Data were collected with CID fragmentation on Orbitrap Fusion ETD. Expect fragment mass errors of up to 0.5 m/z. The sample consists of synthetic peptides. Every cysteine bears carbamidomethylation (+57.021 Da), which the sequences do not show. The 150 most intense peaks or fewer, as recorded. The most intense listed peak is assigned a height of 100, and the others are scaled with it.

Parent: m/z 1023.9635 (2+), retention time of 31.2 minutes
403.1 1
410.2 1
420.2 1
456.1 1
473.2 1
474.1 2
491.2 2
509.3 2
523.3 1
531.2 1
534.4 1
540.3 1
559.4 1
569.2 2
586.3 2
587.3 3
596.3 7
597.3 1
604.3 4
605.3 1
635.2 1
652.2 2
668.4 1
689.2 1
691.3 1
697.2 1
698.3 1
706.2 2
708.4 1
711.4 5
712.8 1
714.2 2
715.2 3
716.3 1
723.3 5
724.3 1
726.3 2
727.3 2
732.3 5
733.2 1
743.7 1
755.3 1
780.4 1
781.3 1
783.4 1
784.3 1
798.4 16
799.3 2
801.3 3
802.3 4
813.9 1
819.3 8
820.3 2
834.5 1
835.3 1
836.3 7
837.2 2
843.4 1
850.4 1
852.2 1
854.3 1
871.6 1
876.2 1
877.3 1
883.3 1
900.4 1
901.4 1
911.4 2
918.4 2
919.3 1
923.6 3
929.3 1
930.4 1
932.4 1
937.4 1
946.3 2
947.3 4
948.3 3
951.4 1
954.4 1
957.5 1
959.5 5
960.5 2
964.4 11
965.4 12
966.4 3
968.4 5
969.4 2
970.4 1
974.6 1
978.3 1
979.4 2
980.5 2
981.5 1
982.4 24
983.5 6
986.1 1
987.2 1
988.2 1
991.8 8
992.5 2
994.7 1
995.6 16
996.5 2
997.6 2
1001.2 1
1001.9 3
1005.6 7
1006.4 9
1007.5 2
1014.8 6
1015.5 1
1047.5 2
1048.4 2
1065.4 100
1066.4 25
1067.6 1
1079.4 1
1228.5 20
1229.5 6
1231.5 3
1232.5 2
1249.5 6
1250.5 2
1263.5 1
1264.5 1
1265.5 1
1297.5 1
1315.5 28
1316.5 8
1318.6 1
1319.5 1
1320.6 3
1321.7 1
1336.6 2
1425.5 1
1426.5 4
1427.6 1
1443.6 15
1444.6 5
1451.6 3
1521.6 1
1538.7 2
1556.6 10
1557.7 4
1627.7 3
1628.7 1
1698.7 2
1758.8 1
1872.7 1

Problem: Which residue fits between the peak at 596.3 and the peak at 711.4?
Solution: Between the peaks lies a gap of 115.1, matching aspartate (D), for which the residue mass is 115.0.

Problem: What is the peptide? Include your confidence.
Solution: SNM(+15.99)AALQSYPGLSDSGYNR, 0.99

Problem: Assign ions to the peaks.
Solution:
- 474.1: b5-NH3+
- 586.3: b6-H2O+
- 587.3: b6-NH3+
- 596.3: y5+
- 597.3: y5+ isotope
- 604.3: b6+
- 605.3: b6+ isotope
- 711.4: y6+
- 715.2: b7-NH3+
- 716.3: b7-NH3+ isotope
- 732.3: b7+
- 733.2: b7+ isotope
- 798.4: y7+
- 799.3: y7+ isotope
- 801.3: b8-H2O+
- 802.3: b8-NH3+
- 819.3: b8+
- 820.3: b8+ isotope
- 911.4: y8+
- 923.6: y17++
- 964.4: b9-H2O+
- 965.4: b9-NH3+
- 966.4: b9-NH3+ isotope
- 968.4: y9+
- 969.4: y9+ isotope
- 982.4: b9+
- 983.5: b9+ isotope
- 1014.8: precursor-H2O++
- 1047.5: y10-H2O+
- 1065.4: y10+
- 1066.4: y10+ isotope
- 1228.5: y11+
- 1229.5: y11+ isotope
- 1231.5: b12-H2O+
- 1249.5: b12+
- 1250.5: b12+ isotope
- 1315.5: y12+
- 1316.5: y12+ isotope
- 1336.6: b13+
- 1426.5: y13-NH3+
- 1427.6: y13-NH3+ isotope
- 1443.6: y13+
- 1444.6: y13+ isotope
- 1451.6: b14+
- 1556.6: y14+
- 1557.7: y14+ isotope
- 1627.7: y15+
- 1628.7: y15+ isotope
- 1698.7: y16+

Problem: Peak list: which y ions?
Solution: y5, y6, y7, y8, y9, y10, y11, y12, y13, y14, y15, y16 and y17.

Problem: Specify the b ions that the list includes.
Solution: b6, b7, b8, b9, b12, b13 and b14.

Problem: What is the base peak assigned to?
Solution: m/z: 1065.4 | Ion: y10+ | Description: the last 10 residues (PGLSDSGYNR), charge 1+